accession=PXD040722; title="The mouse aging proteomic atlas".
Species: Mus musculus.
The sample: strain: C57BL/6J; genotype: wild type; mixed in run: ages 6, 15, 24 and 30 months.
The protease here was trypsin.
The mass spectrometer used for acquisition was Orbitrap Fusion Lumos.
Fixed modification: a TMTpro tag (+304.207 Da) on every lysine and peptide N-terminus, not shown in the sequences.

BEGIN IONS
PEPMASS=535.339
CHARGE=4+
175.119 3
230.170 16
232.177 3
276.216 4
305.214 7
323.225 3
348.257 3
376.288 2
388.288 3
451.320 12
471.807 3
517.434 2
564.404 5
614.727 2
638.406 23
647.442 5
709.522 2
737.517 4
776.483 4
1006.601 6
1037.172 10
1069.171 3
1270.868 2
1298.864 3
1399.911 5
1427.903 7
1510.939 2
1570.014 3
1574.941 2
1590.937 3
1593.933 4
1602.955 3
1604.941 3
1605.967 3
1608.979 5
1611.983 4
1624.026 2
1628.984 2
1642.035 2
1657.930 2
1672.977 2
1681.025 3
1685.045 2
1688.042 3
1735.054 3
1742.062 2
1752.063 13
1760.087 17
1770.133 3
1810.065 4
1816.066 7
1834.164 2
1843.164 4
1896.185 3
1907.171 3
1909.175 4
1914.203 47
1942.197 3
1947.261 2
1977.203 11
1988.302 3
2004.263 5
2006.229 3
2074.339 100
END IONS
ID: KEKEM[Oxidation]LK, probability 65%; alternatively KKEEM[Oxidation]LK, probability 15%
The evidence is split between these peptides.
Ion assignments (best match):
305.214: intact tag
451.320: y1+
564.404: y2+
647.442: y3-CH4SO+
709.522: a1+
737.517: b1+
776.483: y4-CH4SO+
1270.868: a3+
1298.864: b3+
1399.911: a4+
1427.903: b4+
1510.939: b5-CH4SO+
1574.941: b5+
1624.026: b6-CH4SO+